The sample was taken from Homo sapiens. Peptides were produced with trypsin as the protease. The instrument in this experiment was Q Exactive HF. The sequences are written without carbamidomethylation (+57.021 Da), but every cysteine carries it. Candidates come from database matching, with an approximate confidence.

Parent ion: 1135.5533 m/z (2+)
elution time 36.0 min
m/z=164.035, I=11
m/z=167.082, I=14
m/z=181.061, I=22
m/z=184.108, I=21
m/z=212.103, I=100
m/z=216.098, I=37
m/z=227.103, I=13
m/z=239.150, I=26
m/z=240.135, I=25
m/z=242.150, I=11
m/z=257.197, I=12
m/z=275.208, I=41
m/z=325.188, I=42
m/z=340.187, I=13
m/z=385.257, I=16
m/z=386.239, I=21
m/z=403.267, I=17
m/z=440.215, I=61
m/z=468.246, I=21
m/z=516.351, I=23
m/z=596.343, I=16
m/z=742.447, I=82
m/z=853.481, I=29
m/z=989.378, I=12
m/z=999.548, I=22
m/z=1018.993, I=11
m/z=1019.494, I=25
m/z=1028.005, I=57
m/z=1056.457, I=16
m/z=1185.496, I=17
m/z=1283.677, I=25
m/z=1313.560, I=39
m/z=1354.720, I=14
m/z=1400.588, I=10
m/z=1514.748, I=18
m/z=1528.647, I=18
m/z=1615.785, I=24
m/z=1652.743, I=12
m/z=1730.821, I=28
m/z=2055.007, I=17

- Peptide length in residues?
  19 residues.

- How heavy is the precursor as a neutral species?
  Subtract 1.00728 from the m/z and multiply the result by 2: 2269.092 Da.

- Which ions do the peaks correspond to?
  y2 (275.208), y3 (403.267), y4 (516.351), y6 (742.447), y8 (999.548), y10 (1283.677), y11 (1354.720), y12 (1514.748), y13 (1615.785), y14 (1730.821), y17 (2055.007), y17²⁺ (1028.005), b2 (216.098), b12 (1400.588), b13 (1528.647), y2-H2O (257.197), y3-H2O (385.257), y3-NH3 (386.239), y7-NH3 (853.481), y17-H2O²⁺ (1018.993), y17-NH3²⁺ (1019.494), int. PN-CO (184.108), int. PN (212.103), int. PE (227.103), int. LQ (242.150), int. PNL (325.188), int. PEL (340.187), int. PNLD (440.215), int. QPEL (468.246), int. PELQK (596.343)

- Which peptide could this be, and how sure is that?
  SQPNLDTCAFHEQPELQKK - 0.99